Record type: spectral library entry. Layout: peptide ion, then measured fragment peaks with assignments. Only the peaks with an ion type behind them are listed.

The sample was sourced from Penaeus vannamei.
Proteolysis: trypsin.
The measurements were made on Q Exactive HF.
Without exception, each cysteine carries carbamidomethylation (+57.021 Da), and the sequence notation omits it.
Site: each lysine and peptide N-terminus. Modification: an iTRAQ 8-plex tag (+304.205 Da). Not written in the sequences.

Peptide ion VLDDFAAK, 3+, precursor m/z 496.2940
344.144	8	internal LDD
404.278	52	b1
451.315	100	y1
477.242	11	y6-NH3^2
517.363	17	b2
522.353	49	y2
593.393	19	y3
632.393	18	b3
747.417	79	b4
894.484	16	b5
Estimated probability: 99%

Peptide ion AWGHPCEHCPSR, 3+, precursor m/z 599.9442
110.072	100	H immonium
112.088	25	R-NH3 immonium
158.092	26	y1-NH3
175.119	94	y1
245.123	19	y2-NH3
359.203	28	y3
376.244	47	b1
519.225	24	y4
521.712	64	y8^2
619.345	66	b3
656.301	28	y5
728.410	26	a4
756.399	29	b4
785.342	23	y6
945.358	26	y7
1042.419	59	y8
Estimated probability: 99%

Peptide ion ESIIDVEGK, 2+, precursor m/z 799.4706
286.140	11	internal VEG
305.209	36	whole tag
406.260	11	a1
434.252	100	b1
451.318	34	y1
503.280	11	b2-H2O
508.336	40	y2
521.285	49	b2
606.374	21	a3
616.355	23	b3-H2O
634.368	51	b3
637.381	20	y3
736.447	28	y4
747.453	28	b4
851.475	18	y5
862.479	67	b5
961.549	20	b6
964.567	17	y6
1090.592	13	b7
1164.667	19	y8
Estimated probability: 99%

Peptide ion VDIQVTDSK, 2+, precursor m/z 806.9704
305.211	24	whole tag
357.180	4	internal DIQ
376.285	10	a1
404.279	61	b1
451.316	19	y1
519.307	100	b2
538.349	59	y2
604.398	6	a3
632.391	31	b3
653.375	9	y3
732.455	5	a4
754.426	22	y4
760.451	40	b4
797.976	7	parent-H2O^2
853.493	15	y5
859.520	22	b5
960.571	4	b6
964.537	8	y6-NH3
981.552	10	y6
1075.597	25	b7
1076.618	4	y7-H2O
1094.633	23	y7
1209.663	26	y8
Estimated probability: 99%

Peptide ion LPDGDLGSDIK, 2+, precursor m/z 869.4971
390.298	17	a1
418.293	100	b1
451.315	46	y1
564.401	23	y2
802.419	7	b5
823.492	7	y5
936.567	8	y6
1108.614	8	y8
1320.689	24	y10
Estimated probability: 99%